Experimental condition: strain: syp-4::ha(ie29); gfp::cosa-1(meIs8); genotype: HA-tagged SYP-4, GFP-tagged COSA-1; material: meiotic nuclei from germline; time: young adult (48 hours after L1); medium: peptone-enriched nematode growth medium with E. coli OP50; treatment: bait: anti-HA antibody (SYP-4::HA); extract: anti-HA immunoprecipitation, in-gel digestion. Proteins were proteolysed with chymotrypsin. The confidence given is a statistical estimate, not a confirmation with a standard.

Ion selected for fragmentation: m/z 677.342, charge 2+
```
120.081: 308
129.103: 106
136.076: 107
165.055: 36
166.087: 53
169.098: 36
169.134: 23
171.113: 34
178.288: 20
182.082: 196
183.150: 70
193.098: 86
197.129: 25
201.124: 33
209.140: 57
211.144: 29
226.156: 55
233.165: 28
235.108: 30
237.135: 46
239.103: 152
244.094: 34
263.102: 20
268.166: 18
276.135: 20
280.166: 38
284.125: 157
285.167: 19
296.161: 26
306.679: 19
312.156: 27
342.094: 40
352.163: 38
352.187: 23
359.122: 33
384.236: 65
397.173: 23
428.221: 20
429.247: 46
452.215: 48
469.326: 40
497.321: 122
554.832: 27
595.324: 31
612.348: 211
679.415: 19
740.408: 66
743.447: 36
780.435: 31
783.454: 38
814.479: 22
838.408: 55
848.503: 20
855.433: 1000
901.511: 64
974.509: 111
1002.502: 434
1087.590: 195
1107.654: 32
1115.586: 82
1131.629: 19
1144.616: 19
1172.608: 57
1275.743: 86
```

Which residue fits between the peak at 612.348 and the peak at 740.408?
Measured gap 128.060 versus residue mass 128.059: a match to glutamine (Q).

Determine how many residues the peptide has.
It contains 11 residues.

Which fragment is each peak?
F immonium (120.081) | Y immonium (136.076) | internal LG (171.113) | y1+ (182.082) | internal DF-CO (235.108) | y2+ (239.103) | internal DQ (244.094) | internal DF (263.102) | b2+ (285.167) | b5++ (306.679) | y3+ (352.187) | internal DQD (359.122) | b3+ (384.236) | b7++ (428.221) | a4+ (469.326) | b4+ (497.321) | b5-NH3+ (595.324) | b5+ (612.348) | b6+ (740.408) | b7-NH3+ (838.408) | b7+ (855.433) | a8+ (974.509) | b8+ (1002.502) | a9+ (1087.590) | b9+ (1115.586) | a10+ (1144.616) | b10+ (1172.608)

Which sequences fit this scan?
1) RQVIDQDFLGY - 0.99

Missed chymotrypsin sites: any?
The enzyme failed to cut after F8 and L9, giving a count of 2.